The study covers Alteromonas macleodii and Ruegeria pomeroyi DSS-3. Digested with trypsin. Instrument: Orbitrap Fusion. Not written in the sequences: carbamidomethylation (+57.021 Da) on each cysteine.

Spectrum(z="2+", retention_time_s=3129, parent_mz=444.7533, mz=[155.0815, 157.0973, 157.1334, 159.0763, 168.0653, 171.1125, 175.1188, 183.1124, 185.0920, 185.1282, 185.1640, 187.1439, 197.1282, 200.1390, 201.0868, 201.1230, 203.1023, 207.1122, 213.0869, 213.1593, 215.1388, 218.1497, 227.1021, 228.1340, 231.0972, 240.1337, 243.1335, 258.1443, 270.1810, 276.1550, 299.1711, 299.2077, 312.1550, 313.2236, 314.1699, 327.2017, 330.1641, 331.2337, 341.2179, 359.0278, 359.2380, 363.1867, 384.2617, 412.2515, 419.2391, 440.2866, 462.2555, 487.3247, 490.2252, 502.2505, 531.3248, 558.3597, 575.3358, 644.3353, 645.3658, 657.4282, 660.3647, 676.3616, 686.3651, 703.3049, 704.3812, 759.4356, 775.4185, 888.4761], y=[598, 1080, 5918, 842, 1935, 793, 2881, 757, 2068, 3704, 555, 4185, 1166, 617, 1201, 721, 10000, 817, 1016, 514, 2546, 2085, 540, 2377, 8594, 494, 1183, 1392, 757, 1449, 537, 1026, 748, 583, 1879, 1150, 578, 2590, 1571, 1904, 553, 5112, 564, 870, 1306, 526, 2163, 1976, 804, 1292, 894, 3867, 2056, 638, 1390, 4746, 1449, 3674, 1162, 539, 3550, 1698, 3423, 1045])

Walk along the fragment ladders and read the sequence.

Precursor at m/z 444.7533 and 2+, hence neutral mass 887.492 Da.

y series | from C-terminus | start H2O + H+ (19.018):
y2 276.1550: +257.1372 = a gap, perhaps E + K, or R + T
y3 363.1867: +87.0317 = S
y4 462.2555: +99.0688 = V
y5 575.3358: +113.0803 = L/I
y6 704.3812: +129.0454 = E
y7 775.4185: +71.0373 = A
Intact peptide (MH+) less the final y ion: 113.08 = L/I

Reading from the N-terminal end, the b series starts at a proton (1.007):
b2 185.1282: +184.1209 = a gap, perhaps A + L/I
b3 314.1699: +129.0417 = E

What the steps support is LAELVS(257.1372 Da); they leave the rest open. L stands for leucine or isoleucine, which have the same mass.

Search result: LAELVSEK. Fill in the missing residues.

257.1372 Da is EK, whose residues add up to 257.138.
Calculated mass 887.496 Da; observed 887.492 Da.

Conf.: high
Labelled peaks: a2+ 157.1334 | b2+ 185.1282 | y2-H2O+ 258.1443 | y2+ 276.1550 | b3+ 314.1699 | y3+ 363.1867 | y4+ 462.2555 | y5+ 575.3358 | y6-H2O+ 686.3651 | y6+ 704.3812 | y7+ 775.4185
Probable second peptide in the scan: TEVAGVLAK/2 at m/z 444.26, with y2+ 218.1497 | b2+ 231.0972 | b3+ 330.1641 | y3+ 331.2337 | y5+ 487.3247 | y6+ 558.3597 | y7+ 657.4282